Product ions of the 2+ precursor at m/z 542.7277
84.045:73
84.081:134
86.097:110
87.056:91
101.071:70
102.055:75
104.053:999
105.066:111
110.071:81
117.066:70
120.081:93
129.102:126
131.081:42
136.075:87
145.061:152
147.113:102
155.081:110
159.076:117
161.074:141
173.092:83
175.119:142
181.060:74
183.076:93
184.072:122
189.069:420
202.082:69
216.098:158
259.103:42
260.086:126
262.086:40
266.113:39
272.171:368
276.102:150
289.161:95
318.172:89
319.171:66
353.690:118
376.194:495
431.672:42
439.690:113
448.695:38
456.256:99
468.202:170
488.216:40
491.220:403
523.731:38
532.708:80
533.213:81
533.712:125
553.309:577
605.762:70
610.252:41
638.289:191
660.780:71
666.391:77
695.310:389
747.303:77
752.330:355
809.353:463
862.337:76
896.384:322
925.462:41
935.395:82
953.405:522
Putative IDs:
#1 MGSGGGFDSGGR [99%]
Chemical formula: C42H65N15O17S
Calculated mass: 1083.4404 Da
Precursor error: +0.5 ppm
Explained intensity: 61%
Cleavages seen: 10 of 11
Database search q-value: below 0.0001
Source protein: RNA helicase (NEZAVI_LOCUS8224, A0A9P0HB49)
Order taken from the database: none
Fragment matches: 104.053 is M immonium; 117.066 is internal-GS-28; 120.081 is F immonium; 145.061 is internal-GS; 161.074 is a2; 175.119 is y1; 184.072 is internal-GSG-18; 189.069 is b2; 202.082 is internal-GSG; 259.103 is internal-GSGG; 260.086 is internal-DSG; 276.102 is b3; 289.161 is y3; 376.194 is y4; 439.690 is y10-18^2; 448.695 is y10^2; 468.202 is y11-18^2; 491.220 is y5; 638.289 is y6; 695.310 is y7; 752.330 is y8; 809.353 is y9; 896.384 is y10; 935.395 is y11-18; 953.405 is y11

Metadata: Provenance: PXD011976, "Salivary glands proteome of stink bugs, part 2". The analysed material came from Nezara viridula. The enzyme used for digestion was trypsin. These spectra were measured on Q Exactive Plus.